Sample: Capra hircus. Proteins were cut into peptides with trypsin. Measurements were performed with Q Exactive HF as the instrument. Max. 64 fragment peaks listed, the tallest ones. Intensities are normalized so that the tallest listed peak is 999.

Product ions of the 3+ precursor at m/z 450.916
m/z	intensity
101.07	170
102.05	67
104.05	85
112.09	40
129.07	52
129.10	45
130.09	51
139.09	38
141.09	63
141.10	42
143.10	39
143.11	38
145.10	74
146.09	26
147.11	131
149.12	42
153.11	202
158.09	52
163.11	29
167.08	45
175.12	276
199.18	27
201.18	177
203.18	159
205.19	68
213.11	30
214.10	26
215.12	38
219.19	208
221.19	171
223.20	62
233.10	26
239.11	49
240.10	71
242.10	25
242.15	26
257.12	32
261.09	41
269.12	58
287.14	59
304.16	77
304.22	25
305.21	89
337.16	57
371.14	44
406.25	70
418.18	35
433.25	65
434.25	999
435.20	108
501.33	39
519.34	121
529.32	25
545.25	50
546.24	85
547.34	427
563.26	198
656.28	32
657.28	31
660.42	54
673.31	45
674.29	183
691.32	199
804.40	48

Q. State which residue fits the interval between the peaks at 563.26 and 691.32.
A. Gap: 128.06 | Match: glutamine (Q) | Residue mass: 128.06

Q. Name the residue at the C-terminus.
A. Arginine, symbol R.

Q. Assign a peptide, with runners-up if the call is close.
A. [iTRAQ8plex]-ELLQQMER
Match probability: 99%

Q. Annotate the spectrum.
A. b1 (434.25); b2 (547.34); y1 (175.12); y5 (691.32); y4 (563.26); y5-NH3 (674.29); immonium Q (101.07); a2 (519.34); y3 (435.20); immonium M (104.05); y4-NH3 (546.24); y2 (304.16); a1 (406.25); immonium E (102.05); y2-NH3 (287.14); y5-H2O++ (337.16); b3 (660.42); y1-NH3 (158.09); y4-H2O (545.25); y6 (804.40); y5-H2O (673.31); int. ME (261.09); immonium R-NH3 (112.09); y3-NH3 (418.18); int. QQ (257.12); int. ME-CO (233.10); int. LQ (242.15); b2-H2O (529.32)

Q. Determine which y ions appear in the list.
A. y1, y2, y3, y4, y5 and y6.

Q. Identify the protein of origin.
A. Glutathione S-transferase LANCL1 (LANCL1, A0A452EQX0), residues 67 to 74 (other genes whose proteins hold it: 1).

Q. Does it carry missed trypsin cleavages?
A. It has none.